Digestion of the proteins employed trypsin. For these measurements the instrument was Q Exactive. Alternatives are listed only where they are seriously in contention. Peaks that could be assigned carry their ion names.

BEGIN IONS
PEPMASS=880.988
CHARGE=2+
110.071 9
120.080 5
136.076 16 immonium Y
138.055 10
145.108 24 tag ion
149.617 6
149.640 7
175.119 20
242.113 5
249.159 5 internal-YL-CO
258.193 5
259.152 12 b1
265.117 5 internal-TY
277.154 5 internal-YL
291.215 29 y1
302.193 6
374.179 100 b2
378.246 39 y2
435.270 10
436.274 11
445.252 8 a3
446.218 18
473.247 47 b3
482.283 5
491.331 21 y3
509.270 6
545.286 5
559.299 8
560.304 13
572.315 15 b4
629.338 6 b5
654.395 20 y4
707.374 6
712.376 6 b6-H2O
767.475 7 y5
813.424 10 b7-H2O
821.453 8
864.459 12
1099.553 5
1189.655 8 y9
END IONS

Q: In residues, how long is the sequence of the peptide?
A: Residues: 13.

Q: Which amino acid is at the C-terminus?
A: It is lysine (K).

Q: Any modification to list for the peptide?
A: Yes, record an iTRAQ 4-plex tag on the N-terminus and an iTRAQ 4-plex tag on K13.

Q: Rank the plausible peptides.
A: [+144.1021]-NDVVGTTYLYLSK[+144.1021], firm

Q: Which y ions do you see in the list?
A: y1, y2, y3, y4, y5 and y9.